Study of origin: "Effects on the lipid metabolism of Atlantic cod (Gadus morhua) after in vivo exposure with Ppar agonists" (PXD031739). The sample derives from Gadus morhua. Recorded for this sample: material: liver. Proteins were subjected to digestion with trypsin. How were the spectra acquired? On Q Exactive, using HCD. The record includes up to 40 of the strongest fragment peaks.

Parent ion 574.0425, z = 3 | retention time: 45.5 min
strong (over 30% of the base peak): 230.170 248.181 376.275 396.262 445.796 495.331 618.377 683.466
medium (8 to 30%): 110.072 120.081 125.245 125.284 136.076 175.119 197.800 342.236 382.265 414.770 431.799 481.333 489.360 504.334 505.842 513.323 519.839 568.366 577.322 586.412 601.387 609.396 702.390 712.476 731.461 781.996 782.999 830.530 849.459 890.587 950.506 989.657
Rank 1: [TMT6plex]-K[TMT6plex]GFVVINQK[TMT6plex] (99%)
Formula: C72[13C]12H141N16[15N]3O18
Monoisotopic mass: 1719.1016 Da
Matched intensity: 45%
Cleavages seen: 6 of 8
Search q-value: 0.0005
From protein: Uncharacterized protein (cct6a, A0A8C5CTH2)
Protein positions: 301-309
Organism: Gadus morhua
Measured neutral mass: 1719.106 Da
Peaks accounted for: 230.17 (whole tag), 376.28 (y1), 445.80 (b4^2), 495.33 (b5^2), 618.38 (y3), 396.26 (b3^2), 120.08 (imm(F)), 731.46 (y4), 504.33 (y2), 890.59 (b4), 830.53 (y5), 989.66 (b5), 568.37 (parent-NH3^3)